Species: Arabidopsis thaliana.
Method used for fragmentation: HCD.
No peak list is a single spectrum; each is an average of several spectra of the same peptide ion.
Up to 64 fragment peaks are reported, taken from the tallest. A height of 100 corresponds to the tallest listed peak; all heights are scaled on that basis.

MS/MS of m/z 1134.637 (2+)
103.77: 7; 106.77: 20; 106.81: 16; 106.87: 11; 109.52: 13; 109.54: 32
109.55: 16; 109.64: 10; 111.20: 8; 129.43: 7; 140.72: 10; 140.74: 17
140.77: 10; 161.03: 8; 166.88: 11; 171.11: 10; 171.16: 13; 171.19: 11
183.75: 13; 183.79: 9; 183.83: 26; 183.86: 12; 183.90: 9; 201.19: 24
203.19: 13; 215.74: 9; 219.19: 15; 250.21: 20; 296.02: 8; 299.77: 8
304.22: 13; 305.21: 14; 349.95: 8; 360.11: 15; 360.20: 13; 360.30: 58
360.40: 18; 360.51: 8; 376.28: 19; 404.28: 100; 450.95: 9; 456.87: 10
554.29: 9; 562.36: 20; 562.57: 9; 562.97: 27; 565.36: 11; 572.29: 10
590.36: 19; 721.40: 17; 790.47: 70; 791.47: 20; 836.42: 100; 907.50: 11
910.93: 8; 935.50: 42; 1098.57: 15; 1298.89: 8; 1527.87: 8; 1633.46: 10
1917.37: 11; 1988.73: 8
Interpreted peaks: 565.36 y3 +GGK[+304.2054]; 790.47 y6 +PGA; 404.28 b1 +[+304.2054]-V; 590.36 b2 +W; 721.40 b3 +M; 836.42 b4 +D; 935.50 b5 +V; 1098.57 b6 +Y; 376.28 a1; 562.36 a2; 907.50 a5; 305.21 intact tag; 791.47 y6 iso1
Rank 1: [+304.2054]-VWMDVYALPVPGAGGK[+304.2054] (prob. 0.99)
PTMs: an iTRAQ 8-plex tag on the N-terminus and an iTRAQ 8-plex tag on K16
Protein match: 3-isopropylmalate dehydratase large subunit, chloroplastic (IIL1, Q94AR8)
Residues: 411-426
Organism: Arabidopsis thaliana
Order taken from the database: A7-V10, P11-A13, G14-K16